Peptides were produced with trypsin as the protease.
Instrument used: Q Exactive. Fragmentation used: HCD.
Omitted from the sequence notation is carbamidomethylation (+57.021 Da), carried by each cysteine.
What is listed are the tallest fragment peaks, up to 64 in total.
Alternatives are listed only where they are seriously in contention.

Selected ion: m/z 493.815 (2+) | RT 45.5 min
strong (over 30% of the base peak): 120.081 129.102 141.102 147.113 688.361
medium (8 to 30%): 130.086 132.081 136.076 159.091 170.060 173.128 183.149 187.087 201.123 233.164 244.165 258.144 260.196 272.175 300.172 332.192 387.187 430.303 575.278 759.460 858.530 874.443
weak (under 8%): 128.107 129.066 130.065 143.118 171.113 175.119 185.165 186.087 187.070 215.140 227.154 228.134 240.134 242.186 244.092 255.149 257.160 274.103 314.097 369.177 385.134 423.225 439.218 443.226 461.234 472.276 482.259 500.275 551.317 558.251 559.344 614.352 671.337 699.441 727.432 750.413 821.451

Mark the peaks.
147.113 [y1 +K]; 260.196 [y2 +I]; 430.303 [y4 +GI]; 559.344 [y5 +E]; 759.460 [y7 +SI]; 858.530 [y8 +V]; 614.352 [b6]; 727.432 [b7 +I]; 129.102 [y1-H2O]; 130.086 [y1-NH3]; 242.186 [y2-H2O]; 699.441 [a7]

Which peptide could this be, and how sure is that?
KVSIEGIIK (prob. 0.99)

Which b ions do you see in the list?
b6 and b7.

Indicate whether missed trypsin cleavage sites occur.
Yes, 1; the enzyme did not cut after K1.